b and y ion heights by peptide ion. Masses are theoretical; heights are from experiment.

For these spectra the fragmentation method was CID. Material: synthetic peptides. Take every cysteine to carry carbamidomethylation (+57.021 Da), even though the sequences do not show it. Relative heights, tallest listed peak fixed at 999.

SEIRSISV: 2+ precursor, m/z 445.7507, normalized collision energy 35
205.12 : 649 <y2>, 217.08 : 300 <b2>, 281.17 : 10 <y5++>, 287.15 : 20 <b5++>, 318.20 : 20 <y3>, 330.17 : 90 <b3>, 337.71 : 10 <y6++>, 343.70 : 40 <b6++>
387.21 : 290 <b7++>, 402.23 : 170 <y7++>, 405.23 : 90 <y4>, 486.27 : 90 <b4>, 561.34 : 180 <y5>, 573.30 : 40 <b5>, 674.42 : 500 <y6>, 686.38 : 999 <b6>
773.42 : 440 <b7>

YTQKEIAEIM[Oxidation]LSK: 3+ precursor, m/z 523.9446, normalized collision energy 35
174.12 : 20 <y3++>, 234.14 : 110 <y2>, 247.64 : 20 <y4++>, 265.12 : 180 <b2>, 304.18 : 90 <y5++>, 325.66 : 30 <b5++>, 347.23 : 120 <y3>, 368.70 : 619 <y6++>
382.20 : 190 <b6++>, 393.18 : 80 <b3>, 404.22 : 410 <y7++>, 417.72 : 330 <b7++>, 460.76 : 60 <y8++>, 482.24 : 240 <b8++>, 494.26 : 290 <y4>, 538.78 : 100 <b9++>
589.33 : 220 <y10++>, 607.35 : 519 <y5>, 612.30 : 180 <b10++>, 650.31 : 170 <b5>, 653.36 : 999 <y11++>, 668.84 : 200 <b11++>, 703.88 : 380 <y12++>, 712.36 : 230 <b12++>
736.39 : 719 <y6>, 763.40 : 250 <b6>, 807.43 : 370 <y7>, 834.44 : 140 <b7>, 920.51 : 20 <y8>, 963.48 : 110 <b8>, 1076.56 : 10 <b9>

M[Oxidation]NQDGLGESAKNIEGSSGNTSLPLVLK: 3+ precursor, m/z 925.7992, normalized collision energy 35
260.20 : 10 <y2>, 262.09 : 10 <b2>, 359.27 : 70 <y3>, 385.26 : 20 <y7++>, 390.14 : 60 <b3>, 472.35 : 20 <y4>, 505.17 : 130 <b4>, 521.32 : 30 <y10++>
562.19 : 40 <b5>, 564.83 : 30 <y11++>, 569.40 : 579 <y5>, 574.26 : 30 <b11++>, 631.28 : 100 <b12++>, 636.86 : 40 <y13++>, 675.28 : 170 <b6>, 682.49 : 160 <y6>
687.82 : 220 <b13++>, 701.38 : 140 <y14++>, 732.30 : 80 <b7>, 752.34 : 250 <b14++>, 757.92 : 80 <y15++>, 769.52 : 410 <y7>, 780.85 : 90 <b15++>, 814.95 : 60 <y16++>
824.37 : 160 <b16++>, 861.34 : 240 <b8>, 867.88 : 350 <b17++>, 870.57 : 320 <y8>, 878.99 : 80 <y17++>, 896.39 : 350 <b18++>, 914.51 : 999 <y18++>, 948.37 : 70 <b9>
953.42 : 150 <b19++>, 958.03 : 290 <y19++>, 984.61 : 230 <y9>, 1003.94 : 200 <b20++>, 1019.41 : 110 <b10>, 1022.55 : 120 <y20++>, 1041.63 : 509 <y10>, 1047.46 : 110 <b21++>
1051.06 : 300 <y21++>, 1104.00 : 549 <b22++>, 1107.60 : 100 <y22++>, 1128.66 : 370 <y11>, 1136.11 : 270 <y23++>, 1147.50 : 120 <b11>, 1152.52 : 40 <b23++>, 1193.63 : 280 <y24++>
1209.07 : 120 <b24++>, 1215.69 : 160 <y12>, 1257.66 : 240 <y25++>, 1258.60 : 490 <b25++>, 1261.55 : 50 <b12>, 1272.72 : 430 <y13>, 1315.14 : 90 <b26++>, 1374.63 : 100 <b13>
1401.76 : 260 <y14>, 1503.67 : 100 <b14>, 1514.84 : 10 <y15>, 1560.70 : 10 <b15>, 1647.73 : 20 <b16>, 1734.76 : 10 <b17>

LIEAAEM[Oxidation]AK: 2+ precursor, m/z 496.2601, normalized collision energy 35
147.11 : 20 <y1>, 218.15 : 10 <y2>, 227.18 : 270 <b2>, 247.62 : 50 <y4++>, 318.65 : 20 <y6++>, 356.22 : 90 <b3>, 365.19 : 60 <y3>, 383.18 : 50 <y7++>
427.26 : 70 <b4>, 439.72 : 40 <y8++>, 565.27 : 160 <y5>, 627.33 : 20 <b6>, 636.30 : 260 <y6>, 765.34 : 999 <y7>, 774.37 : 20 <b7>, 845.41 : 40 <b8>
878.43 : 20 <y8>

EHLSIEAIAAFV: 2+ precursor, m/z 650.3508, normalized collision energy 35
265.15 : 200 <y2>, 336.19 : 40 <y3>, 407.23 : 110 <y4>, 447.24 : 30 <b8++>, 482.76 : 150 <b9++>, 518.28 : 589 <b10++>, 520.31 : 120 <y5>, 580.31 : 40 <b5>
585.83 : 110 <y11++>, 591.35 : 30 <y6>, 591.81 : 999 <b11++>, 709.35 : 40 <b6>, 720.39 : 30 <y7>, 780.39 : 70 <b7>, 893.47 : 310 <b8>, 964.51 : 170 <b9>
1035.55 : 579 <b10>, 1182.62 : 20 <b11>

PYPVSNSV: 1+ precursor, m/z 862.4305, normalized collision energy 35
261.12 : 30 <b2>, 358.18 : 30 <b3>, 406.19 : 30 <y4>, 457.24 : 180 <b4>, 544.28 : 60 <b5>, 602.31 : 999 <y6>, 658.32 : 110 <b6>, 745.35 : 110 <b7>
765.38 : 40 <y7>